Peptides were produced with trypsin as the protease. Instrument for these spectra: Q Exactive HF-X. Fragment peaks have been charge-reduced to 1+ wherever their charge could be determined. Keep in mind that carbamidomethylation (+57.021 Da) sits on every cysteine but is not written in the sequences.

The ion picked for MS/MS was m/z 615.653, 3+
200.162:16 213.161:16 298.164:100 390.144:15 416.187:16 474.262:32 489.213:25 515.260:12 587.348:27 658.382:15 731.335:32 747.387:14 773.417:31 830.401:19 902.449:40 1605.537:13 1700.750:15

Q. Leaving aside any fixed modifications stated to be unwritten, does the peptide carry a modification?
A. Yes, oxidation on M1.

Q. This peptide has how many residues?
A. A total of 16 residues.

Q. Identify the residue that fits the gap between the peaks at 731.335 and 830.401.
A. Gap of 99.066 observed, consistent with residue mass 99.068 for valine (V).

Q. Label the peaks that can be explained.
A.
| m/z | ion |
|---|---|
| 390.144 | b3 |
| 474.262 | y4 |
| 489.213 | b4 |
| 587.348 | y5 |
| 658.382 | y6 |
| 731.335 | b6 |
| 773.417 | y7 |
| 830.401 | b7 |
| 902.449 | y8 |

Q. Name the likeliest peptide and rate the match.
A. M[Oxidation]NQVLEVLEDALAVER (0.99)

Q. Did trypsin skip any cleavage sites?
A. No, none.

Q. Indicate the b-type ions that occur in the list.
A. b3, b4, b6 and b7.

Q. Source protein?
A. Protein Thf1 (thf1, B1XHY6, Picosynechococcus sp.), residues 199 to 214.

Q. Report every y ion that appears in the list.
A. y4, y5, y6, y7 and y8.